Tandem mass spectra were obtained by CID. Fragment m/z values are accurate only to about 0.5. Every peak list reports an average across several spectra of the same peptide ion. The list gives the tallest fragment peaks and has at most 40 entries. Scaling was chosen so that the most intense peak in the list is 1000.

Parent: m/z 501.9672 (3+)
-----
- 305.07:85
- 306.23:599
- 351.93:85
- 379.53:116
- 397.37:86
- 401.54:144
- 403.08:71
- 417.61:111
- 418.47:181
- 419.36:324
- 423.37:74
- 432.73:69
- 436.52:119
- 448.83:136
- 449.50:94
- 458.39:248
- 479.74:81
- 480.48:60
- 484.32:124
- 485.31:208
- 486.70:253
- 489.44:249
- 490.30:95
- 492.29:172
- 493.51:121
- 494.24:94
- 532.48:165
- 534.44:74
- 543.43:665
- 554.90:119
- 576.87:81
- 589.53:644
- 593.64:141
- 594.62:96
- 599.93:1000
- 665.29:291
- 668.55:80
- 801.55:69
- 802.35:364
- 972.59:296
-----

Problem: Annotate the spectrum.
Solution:
y2 +MR: 306.23
y3 +L: 419.36
y4 +I: 532.48
y5 +G: 589.53
y6^2+ +L: 351.93
b1 +(+304.21)-I: 418.47
b2 +A: 489.44
b5 +PSE: 802.35
b6^2+ +L: 458.39
b7 +G: 972.59
b8^2+ +I: 543.43
b9^2+ +L: 599.93
b6-18^2+: 449.50
b8-18^2+: 534.44
b2 13C: 490.30

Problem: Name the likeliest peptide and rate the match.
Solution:
1) (+304.21)-IAPSELGILMR	0.99

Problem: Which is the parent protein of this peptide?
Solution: Probable calcium-binding protein CML13 (CML13, Q94AZ4), residues 29 to 39; it is shared, with other genes numbering 1.

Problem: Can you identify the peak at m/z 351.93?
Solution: The m/z 351.93 peak is y6^2+, meaning the last 6 residues (LGILMR), charge 2+.

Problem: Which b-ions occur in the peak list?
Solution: b1, b2, b5, b6, b7, b8 and b9.

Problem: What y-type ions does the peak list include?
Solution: y2, y3, y4, y5 and y6.